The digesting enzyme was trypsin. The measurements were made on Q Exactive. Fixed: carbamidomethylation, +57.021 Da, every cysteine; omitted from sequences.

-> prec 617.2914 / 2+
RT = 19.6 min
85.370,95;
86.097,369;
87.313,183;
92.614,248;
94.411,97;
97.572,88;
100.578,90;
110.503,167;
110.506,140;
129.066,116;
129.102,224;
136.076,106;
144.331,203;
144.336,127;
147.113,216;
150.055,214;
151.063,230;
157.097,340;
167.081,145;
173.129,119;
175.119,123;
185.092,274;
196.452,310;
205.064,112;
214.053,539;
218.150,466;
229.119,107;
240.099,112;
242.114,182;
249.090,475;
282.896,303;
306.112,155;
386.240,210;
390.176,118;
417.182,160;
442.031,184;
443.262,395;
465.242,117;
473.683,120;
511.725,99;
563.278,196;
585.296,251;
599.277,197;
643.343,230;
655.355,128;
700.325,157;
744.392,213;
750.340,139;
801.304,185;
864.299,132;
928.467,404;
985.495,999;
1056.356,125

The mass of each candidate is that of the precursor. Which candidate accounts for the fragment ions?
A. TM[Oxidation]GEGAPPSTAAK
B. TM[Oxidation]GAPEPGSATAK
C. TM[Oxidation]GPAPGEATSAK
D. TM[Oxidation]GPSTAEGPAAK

The answer is D. Ion matches (b and y): 6 for A, 6 for B, 6 for C and 10 for D.

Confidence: 0.99
Fragment annotation:
m/z 129.102: y1-H2O
m/z 147.113: y1
m/z 185.092: b2-CH4SO
m/z 218.150: y2
m/z 242.114: b3-CH4SO
m/z 249.090: b2
m/z 306.112: b3
m/z 386.240: y4
m/z 443.262: y5
m/z 585.296: p-CH4SO²⁺
m/z 643.343: y7
m/z 744.392: y8
m/z 928.467: y10
m/z 985.495: y11